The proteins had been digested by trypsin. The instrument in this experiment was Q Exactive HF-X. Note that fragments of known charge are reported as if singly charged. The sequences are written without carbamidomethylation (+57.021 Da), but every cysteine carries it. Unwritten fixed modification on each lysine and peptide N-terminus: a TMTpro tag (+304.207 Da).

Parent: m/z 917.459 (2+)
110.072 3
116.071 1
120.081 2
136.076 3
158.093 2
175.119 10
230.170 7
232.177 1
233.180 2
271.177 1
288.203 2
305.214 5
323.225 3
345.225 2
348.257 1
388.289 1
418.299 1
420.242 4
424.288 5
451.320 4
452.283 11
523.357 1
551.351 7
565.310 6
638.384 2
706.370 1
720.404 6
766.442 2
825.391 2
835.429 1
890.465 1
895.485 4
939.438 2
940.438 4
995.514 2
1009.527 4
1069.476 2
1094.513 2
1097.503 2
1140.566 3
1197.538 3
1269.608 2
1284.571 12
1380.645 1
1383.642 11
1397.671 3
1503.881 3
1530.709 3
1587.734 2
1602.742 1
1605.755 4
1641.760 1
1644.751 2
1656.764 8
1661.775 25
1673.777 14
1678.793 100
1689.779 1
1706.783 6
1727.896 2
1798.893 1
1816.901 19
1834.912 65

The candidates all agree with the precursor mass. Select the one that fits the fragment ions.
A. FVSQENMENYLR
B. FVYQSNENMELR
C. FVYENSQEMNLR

Best fit: A

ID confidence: 99%
Assignments: 120.081 (imm(F)) | 136.076 (imm(Y)) | 158.093 (y1-NH3) | 175.119 (y1) | 271.177 (y2-NH3) | 288.203 (y2) | 305.214 (tag ion) | 424.288 (a1) | 452.283 (b1) | 523.357 (a2) | 551.351 (b2) | 565.310 (y4) | 638.384 (b3) | 766.442 (b4) | 825.391 (y6) | 895.485 (b5) | 939.438 (y7) | 1009.527 (b6) | 1140.566 (b7) | 1269.608 (b8) | 1383.642 (b9)